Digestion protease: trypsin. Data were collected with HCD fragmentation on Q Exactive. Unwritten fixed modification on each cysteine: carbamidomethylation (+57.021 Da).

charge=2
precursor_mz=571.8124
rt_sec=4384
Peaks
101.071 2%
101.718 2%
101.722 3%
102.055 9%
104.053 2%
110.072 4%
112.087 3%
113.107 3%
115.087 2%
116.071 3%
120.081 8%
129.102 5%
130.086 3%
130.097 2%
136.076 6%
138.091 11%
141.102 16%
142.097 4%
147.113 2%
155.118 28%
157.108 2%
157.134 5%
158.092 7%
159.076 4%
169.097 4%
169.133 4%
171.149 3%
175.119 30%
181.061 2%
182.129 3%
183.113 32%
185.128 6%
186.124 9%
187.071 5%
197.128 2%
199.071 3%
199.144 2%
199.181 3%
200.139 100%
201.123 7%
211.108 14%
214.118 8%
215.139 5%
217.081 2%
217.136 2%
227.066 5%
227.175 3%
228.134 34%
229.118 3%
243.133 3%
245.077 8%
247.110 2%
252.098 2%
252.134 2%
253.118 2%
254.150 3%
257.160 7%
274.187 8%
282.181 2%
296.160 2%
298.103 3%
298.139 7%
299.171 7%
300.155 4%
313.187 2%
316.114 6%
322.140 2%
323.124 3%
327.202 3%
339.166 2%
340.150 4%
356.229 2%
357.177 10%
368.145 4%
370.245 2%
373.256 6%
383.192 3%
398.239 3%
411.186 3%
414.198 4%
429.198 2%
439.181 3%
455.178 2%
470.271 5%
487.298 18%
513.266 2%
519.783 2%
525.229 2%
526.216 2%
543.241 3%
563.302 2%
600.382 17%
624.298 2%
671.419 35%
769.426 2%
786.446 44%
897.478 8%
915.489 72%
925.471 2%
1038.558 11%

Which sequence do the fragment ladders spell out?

Precursor m/z 571.8124 at 2+ works out to 1141.610 Da neutral mass.

y ladder (C-terminus first), start = water + proton (19.018):
y1 175.119: +156.101 = R
y2 274.187: +99.068 = V
y3 373.256: +99.069 = V
y4 487.298: +114.042 = N
y5 600.382: +113.084 = L/I
y6 671.419: +71.037 = A
y7 786.446: +115.027 = D
y8 915.489: +129.043 = E
From the last y ion to the intact peptide (MH+): 227.13 = a gap consistent with A + R, or L/I + N, or Q + V

Reading from the N-terminal end, the b series starts at a proton (1.007):
b2 228.134: +227.127 = a gap consistent with A + R, or L/I + N, or Q + V
b3 357.177: +129.043 = E
b 543.241: +186.064 = a gap consistent with W, or A + D, or E + G

Result: [227.127 Da]EDALNVVR, incomplete where a mass is shown. Read L as L or I.

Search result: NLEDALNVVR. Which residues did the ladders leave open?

NL weighs 227.127, for the gap of 227.127.
Its calculated mass is 1141.609 Da, and the precursor gives 1141.610.

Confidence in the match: firm, 99%
Ions assigned: 200.139 [a2], 915.489 [y8], 786.446 [y7], 671.419 [y6], 228.134 [b2], 175.119 [y1], 487.298 [y4], 600.382 [y5], 211.108 [b2-NH3], 357.177 [b3], 186.124 [int. NV-CO], 102.055 [immonium E], 274.187 [y2], 897.478 [y8-H2O], 245.077 [int. ED], 214.118 [int. NV], 299.171 [int. ALN], 257.160 [y2-NH3], 158.092 [y1-NH3], 373.256 [y3], 316.114 [int. EDA], 185.128 [int. AL], 215.139 [int. LE-CO], 187.071 [int. DA], 227.066 [int. ED-H2O], 470.271 [y4-NH3], 157.134 [int. AL-CO], 300.155 [int. DAL], 340.150 [b3-NH3], 159.076 [int. DA-CO], 414.198 [int. DALN], 243.133 [int. LE], 171.149 [int. VV-CO], 298.103 [int. EDA-H2O], 112.087 [immonium R-NH3], 327.202 [int. LNV], 543.241 [b5], 398.239 [int. ALNV], 525.229 [b5-H2O], 217.081 [int. ED-CO], 526.216 [b5-NH3], 769.426 [y7-NH3], 563.302 [precursor-NH3(2+)], 199.144 [int. VV], 356.229 [y3-NH3], 429.198 [int. LEDA], 157.108 [y1-H2O], 455.178 [b4-NH3], 313.187 [int. NVV], 339.166 [b3-H2O]